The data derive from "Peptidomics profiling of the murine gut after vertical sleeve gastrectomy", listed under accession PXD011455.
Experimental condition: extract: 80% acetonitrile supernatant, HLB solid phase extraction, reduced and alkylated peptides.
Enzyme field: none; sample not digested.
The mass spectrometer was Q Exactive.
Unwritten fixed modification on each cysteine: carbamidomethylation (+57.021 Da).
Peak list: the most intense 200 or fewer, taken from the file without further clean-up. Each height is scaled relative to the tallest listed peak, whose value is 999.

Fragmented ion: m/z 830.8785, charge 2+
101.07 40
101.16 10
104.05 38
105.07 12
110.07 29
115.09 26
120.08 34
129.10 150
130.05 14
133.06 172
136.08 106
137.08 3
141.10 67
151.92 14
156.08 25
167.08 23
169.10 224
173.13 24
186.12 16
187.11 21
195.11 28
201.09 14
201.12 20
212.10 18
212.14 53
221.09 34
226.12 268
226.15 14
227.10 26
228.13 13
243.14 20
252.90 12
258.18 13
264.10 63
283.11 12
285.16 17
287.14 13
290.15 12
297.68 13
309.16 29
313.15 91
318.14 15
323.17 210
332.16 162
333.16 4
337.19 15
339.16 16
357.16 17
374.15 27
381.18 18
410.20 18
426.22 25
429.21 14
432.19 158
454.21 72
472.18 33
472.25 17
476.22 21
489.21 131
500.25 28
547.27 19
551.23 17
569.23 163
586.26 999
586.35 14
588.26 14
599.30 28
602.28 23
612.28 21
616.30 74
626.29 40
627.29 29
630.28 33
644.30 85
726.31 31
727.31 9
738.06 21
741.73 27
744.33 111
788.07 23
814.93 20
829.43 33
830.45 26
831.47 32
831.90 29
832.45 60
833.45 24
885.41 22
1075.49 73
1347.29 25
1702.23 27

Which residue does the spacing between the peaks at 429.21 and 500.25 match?
The distance between the peaks is 71.04, which fits the residue mass of alanine (A), 71.04.

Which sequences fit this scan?
#1 PAYPAGSPGYNPPQMN, 99%

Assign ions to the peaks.
y1 +N 133.06
y2 +M 264.10
y4 +PQ 489.21
y5 +P 586.26
b2 +PA 169.10
b3 +Y 332.16
b4 +P 429.21
b5 +A 500.25
b7 +GS 644.30
b11 1075.49
y3-H2O 374.15
y4-NH3 472.18
y5-NH3 569.23
b7-H2O 626.29
a2 141.10
a5 472.25
a7 616.30
int PP 195.11
int NP 212.10
int GY 221.09
int PQ 226.12
int NPP 309.16
int PAGS 313.15
int PGY 318.14
int PPQ 323.17
int PAGSP 410.20
int PGYN 432.19
int PPQM 454.21
immonium Q 101.07
immonium M 104.05
immonium Y 136.08
immonium Y 13C 137.08
b3 13C 333.16

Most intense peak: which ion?
The ion observed at m/z 586.26 is y5. It represents the last 5 residues (PPQMN), charge 1+.